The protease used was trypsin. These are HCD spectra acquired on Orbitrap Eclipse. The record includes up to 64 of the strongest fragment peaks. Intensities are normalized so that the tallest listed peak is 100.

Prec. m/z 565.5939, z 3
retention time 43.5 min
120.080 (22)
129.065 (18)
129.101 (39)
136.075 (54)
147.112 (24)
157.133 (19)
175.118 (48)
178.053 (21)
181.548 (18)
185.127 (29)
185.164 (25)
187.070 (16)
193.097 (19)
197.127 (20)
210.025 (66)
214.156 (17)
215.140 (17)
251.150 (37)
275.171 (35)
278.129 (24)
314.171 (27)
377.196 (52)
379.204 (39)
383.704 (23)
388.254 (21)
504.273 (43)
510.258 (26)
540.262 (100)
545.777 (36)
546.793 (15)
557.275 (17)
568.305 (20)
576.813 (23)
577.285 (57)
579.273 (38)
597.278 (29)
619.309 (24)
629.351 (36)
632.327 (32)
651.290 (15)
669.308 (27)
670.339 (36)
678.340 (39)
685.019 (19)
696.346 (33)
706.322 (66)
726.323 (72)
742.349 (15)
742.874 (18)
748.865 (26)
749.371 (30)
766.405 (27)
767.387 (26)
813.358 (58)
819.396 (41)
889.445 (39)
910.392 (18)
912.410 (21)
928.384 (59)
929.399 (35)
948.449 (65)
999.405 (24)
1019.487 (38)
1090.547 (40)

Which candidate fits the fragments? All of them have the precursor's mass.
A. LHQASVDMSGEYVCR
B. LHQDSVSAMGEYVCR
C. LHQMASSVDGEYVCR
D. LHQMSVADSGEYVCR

D
Matching the b and y ions to the spectrum gives 9 for A, 9 for B, 9 for C and 15 for D.

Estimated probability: 0.99
Peak identities: 175.118 = y(1), 278.129 = y(2), 377.196 = y(3), 540.262 = y(4), 669.308 = y(5), 726.323 = y(6), 813.358 = y(7), 928.384 = y(8), 999.405 = y(9), 251.150 = b(2), 379.204 = b(3), 510.258 = b(4), 597.278 = b(5), 696.346 = b(6), 767.387 = b(7), 651.290 = y(5)-18, 579.273 = b(5)-18, 678.340 = b(6)-18, 749.371 = b(7)-18, 136.075 = immonium Y